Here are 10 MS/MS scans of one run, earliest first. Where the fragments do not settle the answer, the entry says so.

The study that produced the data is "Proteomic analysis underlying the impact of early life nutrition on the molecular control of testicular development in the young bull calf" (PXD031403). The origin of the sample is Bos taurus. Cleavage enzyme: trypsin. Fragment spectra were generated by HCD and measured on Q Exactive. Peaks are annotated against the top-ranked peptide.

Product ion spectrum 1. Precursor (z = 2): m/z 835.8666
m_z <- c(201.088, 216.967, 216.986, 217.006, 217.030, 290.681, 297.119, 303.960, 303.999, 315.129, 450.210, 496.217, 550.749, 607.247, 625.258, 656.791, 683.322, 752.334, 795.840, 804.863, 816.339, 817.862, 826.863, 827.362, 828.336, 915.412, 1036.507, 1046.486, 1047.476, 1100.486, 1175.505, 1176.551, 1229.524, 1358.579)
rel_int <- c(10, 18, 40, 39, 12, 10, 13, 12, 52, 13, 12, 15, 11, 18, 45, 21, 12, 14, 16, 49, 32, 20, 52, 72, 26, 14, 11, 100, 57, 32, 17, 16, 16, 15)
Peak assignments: y10 (1046.486); y11 +E (1175.505); y12^2 +H (656.791); b4 (496.217); b5 +E (625.258); b5-18 (607.247); prec-18^2 (826.863); prec-17^2 (827.362)
Top hit: ETQHEPTEESSGPSR, tentative, 60%
Observed mass: 1669.719 Da
Likely co-fragmented peptide: ENAEEGQVNM(+15.99)ENHR (2+), giving b3 (315.129); y6 (816.339); y7 (915.412); y9 (1100.486); y11 (1358.579)

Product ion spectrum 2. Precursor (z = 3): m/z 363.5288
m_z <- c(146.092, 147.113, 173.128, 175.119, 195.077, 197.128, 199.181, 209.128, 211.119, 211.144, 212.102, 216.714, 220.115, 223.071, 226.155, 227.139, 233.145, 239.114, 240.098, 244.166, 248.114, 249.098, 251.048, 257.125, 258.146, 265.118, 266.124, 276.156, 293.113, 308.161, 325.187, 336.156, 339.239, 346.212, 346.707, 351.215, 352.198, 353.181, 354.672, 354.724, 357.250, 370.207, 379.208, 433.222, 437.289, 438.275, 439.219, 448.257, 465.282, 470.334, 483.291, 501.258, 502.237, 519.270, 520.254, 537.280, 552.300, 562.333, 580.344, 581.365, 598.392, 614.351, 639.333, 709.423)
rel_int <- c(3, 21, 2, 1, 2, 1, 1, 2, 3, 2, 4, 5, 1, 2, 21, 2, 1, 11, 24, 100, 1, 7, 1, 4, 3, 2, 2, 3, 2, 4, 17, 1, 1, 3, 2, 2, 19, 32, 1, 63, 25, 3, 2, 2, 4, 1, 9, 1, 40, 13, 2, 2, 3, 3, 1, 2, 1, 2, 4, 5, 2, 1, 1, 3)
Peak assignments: y1 +K (147.113); y2 +E (276.156); y3 +Y (439.219); y3^2 (220.115); y4 +I (552.300); y5 +S (639.333); b2 +QH (266.124); b3 +L (379.208); b5 +AS (537.280); y2-18 (258.146); b2-18 (248.114); b2-17 (249.098); b4-17 (433.222); b5-18 (519.270); b5-17 (520.254); a3 (351.215)
Top hit: QHLASIYEK, good, 90%
Error: -1.5 ppm
Bonds covered: 7 of 8
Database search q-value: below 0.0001
Observed mass: 1087.565 Da

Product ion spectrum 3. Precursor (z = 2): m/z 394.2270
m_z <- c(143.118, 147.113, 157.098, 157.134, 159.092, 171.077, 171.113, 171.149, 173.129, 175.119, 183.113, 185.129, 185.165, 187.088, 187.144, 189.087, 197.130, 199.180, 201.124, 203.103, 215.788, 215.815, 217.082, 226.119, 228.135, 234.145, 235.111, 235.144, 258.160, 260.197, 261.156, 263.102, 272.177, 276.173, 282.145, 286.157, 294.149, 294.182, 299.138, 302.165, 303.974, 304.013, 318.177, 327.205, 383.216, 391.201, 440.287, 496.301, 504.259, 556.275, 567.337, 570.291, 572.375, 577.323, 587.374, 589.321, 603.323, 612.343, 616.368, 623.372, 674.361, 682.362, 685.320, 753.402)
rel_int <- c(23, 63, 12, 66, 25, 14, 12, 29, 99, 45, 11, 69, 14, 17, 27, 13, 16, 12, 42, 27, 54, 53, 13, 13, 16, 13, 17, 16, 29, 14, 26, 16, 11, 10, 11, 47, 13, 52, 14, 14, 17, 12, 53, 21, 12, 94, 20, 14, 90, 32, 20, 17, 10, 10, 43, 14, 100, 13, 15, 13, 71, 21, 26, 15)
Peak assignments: y1 +K (147.113); y2 +N (261.156); y3 +G (318.177); y4 +W (504.259); y5 +V (603.323); y5^2 (302.165); y6 +A (674.361); b2 +LA (185.129); a2 (157.134); imm. W (159.092)
Top hit: LAVWGNK, firm, 99%
Error: +0.8 ppm
Bonds covered: 6 of 6
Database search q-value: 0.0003
Observed mass: 786.439 Da

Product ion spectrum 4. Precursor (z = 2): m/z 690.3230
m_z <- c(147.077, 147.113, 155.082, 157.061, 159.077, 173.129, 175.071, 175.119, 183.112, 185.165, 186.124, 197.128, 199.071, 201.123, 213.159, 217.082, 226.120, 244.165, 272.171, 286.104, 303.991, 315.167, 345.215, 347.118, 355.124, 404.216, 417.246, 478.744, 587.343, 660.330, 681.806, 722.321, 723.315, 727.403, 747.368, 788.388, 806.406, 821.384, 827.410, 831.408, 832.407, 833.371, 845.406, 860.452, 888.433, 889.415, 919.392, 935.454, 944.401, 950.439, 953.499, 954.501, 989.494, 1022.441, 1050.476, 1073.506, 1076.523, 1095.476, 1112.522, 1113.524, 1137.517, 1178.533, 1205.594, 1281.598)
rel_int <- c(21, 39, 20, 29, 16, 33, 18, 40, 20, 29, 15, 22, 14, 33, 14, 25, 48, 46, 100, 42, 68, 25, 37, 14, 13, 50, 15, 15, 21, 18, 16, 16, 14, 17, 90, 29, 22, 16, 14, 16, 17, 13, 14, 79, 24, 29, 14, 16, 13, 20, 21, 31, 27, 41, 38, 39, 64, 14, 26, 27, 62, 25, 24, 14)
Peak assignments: y1 +K (147.113); y2 +P (244.165); y3 +T (345.215); y5 +IE (587.343); y6 +C(+57.02) (747.368); y7 +L (860.452); y8 +E (989.494); y9 +S (1076.523); y10 +E (1205.594); b2 +SS (175.071); b2-18 (157.061); b3-18 (286.104); a2 (147.077); prec-17^2 (681.806)
Top hit: SSESELC(+57.02)IETPK, firm, 99%
Error: +2.1 ppm
Bonds covered: 9 of 11
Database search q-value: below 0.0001
Observed mass: 1378.631 Da

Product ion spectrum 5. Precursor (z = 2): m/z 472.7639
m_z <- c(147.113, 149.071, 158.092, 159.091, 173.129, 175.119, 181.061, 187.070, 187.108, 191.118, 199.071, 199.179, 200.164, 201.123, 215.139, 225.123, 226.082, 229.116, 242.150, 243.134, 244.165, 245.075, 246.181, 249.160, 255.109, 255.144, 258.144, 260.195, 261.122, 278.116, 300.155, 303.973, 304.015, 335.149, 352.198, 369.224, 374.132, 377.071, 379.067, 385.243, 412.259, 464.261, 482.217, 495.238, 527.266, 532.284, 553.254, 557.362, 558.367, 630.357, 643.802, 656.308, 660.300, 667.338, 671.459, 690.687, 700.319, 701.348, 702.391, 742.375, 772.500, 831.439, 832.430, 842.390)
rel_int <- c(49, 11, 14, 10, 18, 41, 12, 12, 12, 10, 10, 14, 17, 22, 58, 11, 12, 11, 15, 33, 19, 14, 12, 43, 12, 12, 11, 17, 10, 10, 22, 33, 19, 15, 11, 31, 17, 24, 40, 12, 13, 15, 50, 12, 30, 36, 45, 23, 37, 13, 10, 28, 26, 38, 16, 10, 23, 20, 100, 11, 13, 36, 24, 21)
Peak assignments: y1 +R (175.119); y3 +PP (369.224); y4 +Y (532.284); y6 +GL (702.391); y7 +E (831.439); b2 +IE (243.134); b3 +G (300.155); y1-17 (158.092); y2-17 (255.144); y3-17 (352.198); b2-18 (225.123); a2 (215.139)
Top hit: IEGLYPPR, firm, 99%
Error: +0.6 ppm
Bonds covered: 6 of 7
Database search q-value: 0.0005
Observed mass: 943.513 Da

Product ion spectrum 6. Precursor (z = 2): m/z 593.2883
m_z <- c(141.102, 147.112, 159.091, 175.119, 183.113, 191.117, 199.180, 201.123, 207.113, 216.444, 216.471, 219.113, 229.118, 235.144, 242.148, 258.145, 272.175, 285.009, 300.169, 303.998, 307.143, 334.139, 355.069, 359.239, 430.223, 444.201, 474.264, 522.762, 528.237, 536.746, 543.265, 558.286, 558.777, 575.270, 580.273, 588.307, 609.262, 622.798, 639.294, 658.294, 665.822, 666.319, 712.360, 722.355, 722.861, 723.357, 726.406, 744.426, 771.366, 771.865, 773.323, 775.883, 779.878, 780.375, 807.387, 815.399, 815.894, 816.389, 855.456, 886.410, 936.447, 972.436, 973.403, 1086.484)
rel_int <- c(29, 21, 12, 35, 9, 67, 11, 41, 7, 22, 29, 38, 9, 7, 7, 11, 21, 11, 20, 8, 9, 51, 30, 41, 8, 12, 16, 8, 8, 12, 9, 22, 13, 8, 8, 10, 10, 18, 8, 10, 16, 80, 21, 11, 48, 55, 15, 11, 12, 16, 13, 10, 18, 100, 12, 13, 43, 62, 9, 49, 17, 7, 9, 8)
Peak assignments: y1 +K (147.112); y2 +C(+57.02) (307.143); y3 +H (444.201); y4 +V (543.265); y5 +D (658.294); y6 +D (773.323); y7 +L (886.410); y8^2 +W (536.746); b2 +IW (300.169); y8-17^2 (528.237); a2 (272.175); imm. W (159.091)
Top hit: IWLDDVHC(+57.02)K, good, 90%
Error: -2.3 ppm
Bonds covered: 8 of 8
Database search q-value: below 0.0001
Observed mass: 1184.562 Da

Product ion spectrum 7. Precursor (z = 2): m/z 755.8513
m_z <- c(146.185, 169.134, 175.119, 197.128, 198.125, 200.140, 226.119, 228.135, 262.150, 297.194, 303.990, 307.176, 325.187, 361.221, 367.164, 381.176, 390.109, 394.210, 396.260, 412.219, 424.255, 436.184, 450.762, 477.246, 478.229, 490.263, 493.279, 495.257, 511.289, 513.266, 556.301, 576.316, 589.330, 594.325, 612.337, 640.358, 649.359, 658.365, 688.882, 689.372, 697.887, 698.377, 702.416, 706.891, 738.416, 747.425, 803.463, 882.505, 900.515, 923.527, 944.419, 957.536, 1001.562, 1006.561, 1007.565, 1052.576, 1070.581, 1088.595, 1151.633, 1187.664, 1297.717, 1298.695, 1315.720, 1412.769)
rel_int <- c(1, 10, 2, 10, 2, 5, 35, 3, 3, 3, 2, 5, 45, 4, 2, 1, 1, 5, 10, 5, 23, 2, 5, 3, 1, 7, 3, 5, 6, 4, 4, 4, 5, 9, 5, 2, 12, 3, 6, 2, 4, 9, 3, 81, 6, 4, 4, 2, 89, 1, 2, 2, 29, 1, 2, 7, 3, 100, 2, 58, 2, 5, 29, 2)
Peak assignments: y1 +R (175.119); y4 +PFH (556.301); y8 (944.419); b4 (367.164); b5-18 (436.184)
Top hit: (-17.03)-QPSASLSDADPFHR, good, 90%
Error: +2.1 ppm
Bonds covered: 4 of 13
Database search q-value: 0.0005
Observed mass: 1509.688 Da
Likely co-fragmented peptide: VPQVSTPTLVEVSR (2+), giving b2 (197.128); y2 (262.150); b3 (325.187); y3 (361.221); b4 (424.255); y4 (490.263); b5 (511.289); y5 (589.330); b6 (612.337); y6 (702.416); y7 (803.463); y8 (900.515); y9 (1001.562); y10 (1088.595); b11 (1151.633); y11 (1187.664); y12 (1315.720); y13 (1412.769)

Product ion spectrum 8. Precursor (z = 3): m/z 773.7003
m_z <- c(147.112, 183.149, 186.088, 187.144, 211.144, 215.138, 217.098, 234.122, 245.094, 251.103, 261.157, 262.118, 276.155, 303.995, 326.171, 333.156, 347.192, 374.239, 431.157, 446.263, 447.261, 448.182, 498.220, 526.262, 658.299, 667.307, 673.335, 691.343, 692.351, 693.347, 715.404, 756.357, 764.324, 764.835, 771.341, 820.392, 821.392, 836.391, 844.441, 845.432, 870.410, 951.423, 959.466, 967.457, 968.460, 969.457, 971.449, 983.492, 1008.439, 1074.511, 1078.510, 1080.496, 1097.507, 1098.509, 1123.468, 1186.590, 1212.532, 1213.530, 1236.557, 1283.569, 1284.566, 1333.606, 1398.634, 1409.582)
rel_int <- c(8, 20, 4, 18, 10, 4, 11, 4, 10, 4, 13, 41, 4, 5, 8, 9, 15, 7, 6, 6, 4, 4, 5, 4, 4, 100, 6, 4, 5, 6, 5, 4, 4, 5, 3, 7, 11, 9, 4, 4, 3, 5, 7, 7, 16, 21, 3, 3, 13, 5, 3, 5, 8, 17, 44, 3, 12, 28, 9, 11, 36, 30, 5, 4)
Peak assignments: y1 +K (147.112); y2 +N (261.157); y3 +I (374.239); y6 +NNI (715.404); y7 +E (844.441); y8 +D (959.466); y9 +D (1074.511); y18^2 (1078.510); b6 (771.341); b7 +V (870.410); b8 +I (983.492); b9 +D (1098.509); b9-18 (1080.496); a2 (251.103)
Top hit: YDNQIHVIDFDDENNIINK, good, 90%
Error: -1.0 ppm
Bonds covered: 12 of 18
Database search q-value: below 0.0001
Observed mass: 2318.079 Da
Likely co-fragmented peptide: FNADEFENMVAEK (2+), giving b2 (262.118); y2 (276.155); b3 (333.156); y3 (347.192); y4 (446.263); b4 (448.182); y6 (691.343); y8 (967.457)

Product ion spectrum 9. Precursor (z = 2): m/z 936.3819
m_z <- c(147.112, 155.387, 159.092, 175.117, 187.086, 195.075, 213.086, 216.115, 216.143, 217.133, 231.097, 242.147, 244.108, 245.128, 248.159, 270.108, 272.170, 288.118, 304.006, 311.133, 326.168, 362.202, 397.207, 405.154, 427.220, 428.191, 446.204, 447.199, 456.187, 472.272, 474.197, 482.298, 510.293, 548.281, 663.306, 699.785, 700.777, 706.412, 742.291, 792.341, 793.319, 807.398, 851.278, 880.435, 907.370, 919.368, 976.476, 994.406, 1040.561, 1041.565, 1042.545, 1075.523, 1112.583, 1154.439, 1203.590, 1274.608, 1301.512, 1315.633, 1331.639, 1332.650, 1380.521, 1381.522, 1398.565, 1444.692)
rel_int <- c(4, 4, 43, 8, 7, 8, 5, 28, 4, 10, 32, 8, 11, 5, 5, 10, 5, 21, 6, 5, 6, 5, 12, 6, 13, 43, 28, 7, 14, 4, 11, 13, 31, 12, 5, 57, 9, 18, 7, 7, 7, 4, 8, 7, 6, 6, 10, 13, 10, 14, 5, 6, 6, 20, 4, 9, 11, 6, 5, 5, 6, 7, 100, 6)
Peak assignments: y1 +K (147.112); y2 +T (248.159); y3 +N (362.202); y4 +W (548.281); y5 +D (663.306); y6 +E (792.341); y7 +D (907.370); y8 +S (994.406); y9 +C(+57.02) (1154.439); y10 +F (1301.512); y11 +P (1398.565); y11^2 (699.785); b2 +ET (231.097); b3 +G (288.118); b4 +W (474.197); y11-17 (1381.522); b2-18 (213.086); b3-18 (270.108); b4-18 (456.187); a4 (446.204); int(PF-28) (217.133); int(GW) (244.108); int(PF) (245.128); imm. W (159.092)
Top hit: ETGWPFC(+57.02)SDEDWNTK, firm, 99%
Error: +1.3 ppm
Bonds covered: 13 of 14
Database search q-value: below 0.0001
Observed mass: 1870.749 Da

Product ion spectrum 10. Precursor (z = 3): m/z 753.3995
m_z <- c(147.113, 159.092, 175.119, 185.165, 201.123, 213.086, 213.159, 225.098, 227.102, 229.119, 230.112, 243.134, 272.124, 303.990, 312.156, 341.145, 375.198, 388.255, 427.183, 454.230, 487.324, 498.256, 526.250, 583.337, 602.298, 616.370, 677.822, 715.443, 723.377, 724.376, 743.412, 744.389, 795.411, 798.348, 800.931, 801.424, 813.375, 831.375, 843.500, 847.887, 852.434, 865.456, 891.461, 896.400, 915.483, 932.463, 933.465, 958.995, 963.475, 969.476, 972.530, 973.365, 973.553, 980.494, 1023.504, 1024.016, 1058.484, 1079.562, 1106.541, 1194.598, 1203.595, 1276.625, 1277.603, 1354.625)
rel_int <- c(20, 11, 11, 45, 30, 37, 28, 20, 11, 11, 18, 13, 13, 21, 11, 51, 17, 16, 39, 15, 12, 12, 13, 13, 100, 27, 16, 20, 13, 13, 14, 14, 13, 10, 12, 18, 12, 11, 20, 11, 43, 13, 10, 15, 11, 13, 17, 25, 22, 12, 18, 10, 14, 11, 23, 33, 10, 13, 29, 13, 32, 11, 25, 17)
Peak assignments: y1 +K (147.113); y9 (973.553); y14^2 (743.412); y15^2 +D (800.931); y17^2 +TQ (915.483); y18^2 +S (958.995); y19^2 +E (1023.504); b2 +VI (213.159); a2 (185.165)
Top hit: VIESTQDLGNDLAGVMALQRK, good, 90%
Error: +1.3 ppm
Bonds covered: 7 of 20
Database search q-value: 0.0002
Observed mass: 2257.177 Da
Likely co-fragmented peptide: EAALTSEEVGADLEQVEVLQK (3+), giving b3 (272.124); y3 (388.255); y4 (487.324); y5 (616.370); b8 (831.375); y8 (972.530)